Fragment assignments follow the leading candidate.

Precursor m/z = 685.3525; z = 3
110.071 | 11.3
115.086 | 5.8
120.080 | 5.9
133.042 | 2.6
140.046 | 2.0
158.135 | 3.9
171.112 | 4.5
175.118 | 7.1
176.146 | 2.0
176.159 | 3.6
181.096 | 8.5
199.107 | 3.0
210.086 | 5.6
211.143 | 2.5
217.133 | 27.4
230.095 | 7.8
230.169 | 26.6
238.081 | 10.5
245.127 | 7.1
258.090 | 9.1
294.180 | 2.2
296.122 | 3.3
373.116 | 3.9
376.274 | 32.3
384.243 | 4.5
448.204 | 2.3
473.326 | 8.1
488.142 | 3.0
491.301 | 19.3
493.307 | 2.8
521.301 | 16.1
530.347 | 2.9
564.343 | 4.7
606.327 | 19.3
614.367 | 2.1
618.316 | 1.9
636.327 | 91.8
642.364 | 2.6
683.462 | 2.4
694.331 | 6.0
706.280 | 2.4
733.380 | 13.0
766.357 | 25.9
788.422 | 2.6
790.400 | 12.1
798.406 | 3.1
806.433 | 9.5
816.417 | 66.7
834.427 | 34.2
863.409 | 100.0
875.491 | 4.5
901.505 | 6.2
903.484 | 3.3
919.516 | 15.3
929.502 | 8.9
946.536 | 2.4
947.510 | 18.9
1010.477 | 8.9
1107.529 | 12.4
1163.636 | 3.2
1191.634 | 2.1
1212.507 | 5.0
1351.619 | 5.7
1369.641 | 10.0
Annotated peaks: {"y1 +K[TMT6plex]": 376.274, "y2 +D": 491.301, "y3 +D": 606.327, "y4 +C[Carbamidomethyl]": 766.357, "y5 +P": 863.409, "y6 +F": 1010.477, "y7 +P": 1107.529, "b2 +[TMT6plex]-PG": 384.243, "b3 +H": 521.301, "b4 +D": 636.327, "b5 +P": 733.380, "b6 +T": 834.427, "b7 +L": 947.510, "b9 +PF": 1191.634, "b4-18": 618.316, "b6-18": 816.417, "b7-18": 929.502, "a3": 493.307, "a6": 806.433, "a7": 919.516, "a9": 1163.636, "int. PT-28": 171.112, "int. PT-18": 181.096, "int. PT": 199.107, "int. LP": 211.143, "int. PF-28": 217.133, "int. PC[Carbamidomethyl]-28": 230.095, "int. PF": 245.127, "int. PC[Carbamidomethyl]": 258.090, "int. PC[Carbamidomethyl]D": 373.116, "int. PC[Carbamidomethyl]DD": 488.142, "imm(H)": 110.071, "imm(F)": 120.080, "imm(C(cam))": 133.042, "cleaved tag": 230.169}
First choice: [TMT6plex]-PGHDPTLPFPC[Carbamidomethyl]DDK[TMT6plex]
P(correct): 99%
Theoretical neutral mass: 2053.0345 Da | Error: +0.6 ppm | Organism: Nematostella vectensis | Measured neutral mass: 2053.036 Da | Specificity: one end was not made by the enzyme | Order taken from the database: P1-G2

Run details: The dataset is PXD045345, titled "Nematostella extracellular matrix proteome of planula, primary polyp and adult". The sample was taken from Nematostella vectensis. Conditions of this sample: material: decellularized mesoglea (extracellular matrix). Proteins were subjected to digestion with trypsin. The instrument was Q Exactive.